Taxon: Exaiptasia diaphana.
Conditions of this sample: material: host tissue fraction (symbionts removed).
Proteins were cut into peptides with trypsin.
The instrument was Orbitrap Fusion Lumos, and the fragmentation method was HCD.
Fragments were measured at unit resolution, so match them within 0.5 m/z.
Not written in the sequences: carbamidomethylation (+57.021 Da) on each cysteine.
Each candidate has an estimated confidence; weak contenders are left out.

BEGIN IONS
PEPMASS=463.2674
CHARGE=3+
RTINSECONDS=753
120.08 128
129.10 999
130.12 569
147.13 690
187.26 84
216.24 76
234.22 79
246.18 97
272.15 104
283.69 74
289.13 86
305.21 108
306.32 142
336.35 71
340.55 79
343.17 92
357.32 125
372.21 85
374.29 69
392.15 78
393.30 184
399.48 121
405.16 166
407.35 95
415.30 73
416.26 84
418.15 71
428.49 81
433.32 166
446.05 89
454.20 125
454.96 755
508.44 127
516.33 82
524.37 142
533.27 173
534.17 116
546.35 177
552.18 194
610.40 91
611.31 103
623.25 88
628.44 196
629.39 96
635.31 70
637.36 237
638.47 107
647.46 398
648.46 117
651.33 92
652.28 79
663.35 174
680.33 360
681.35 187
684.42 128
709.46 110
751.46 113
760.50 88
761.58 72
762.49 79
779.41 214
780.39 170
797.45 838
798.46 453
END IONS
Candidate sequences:
1. KKDQGAITLQASK - 0.99
Mass error: -1.9 ppm | Intensity explained: 31% | Bonds covered: 8 of 12 | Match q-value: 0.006 | From protein: Profilin (A0A913XEW5) | Position in protein: 95-107 | Organism: Exaiptasia diaphana | Order not shown by the fragments: K1-D3, Q4-A6
Fragment matches: 147.13 = y1; 234.22 = y2; 305.21 = y3; 433.32 = y4; 546.35 = y5; 647.46 = y6; 760.50 = y7; 372.21 = b3; 628.44 = b6; 216.24 = y2-H2O; 415.30 = y4-H2O; 610.40 = b6-H2O; 129.10 = b2²⁺ or y1-H2O; 416.26 = y8²⁺ or y4-NH3; 629.39 = b6 M+1; 648.46 = y6 M+1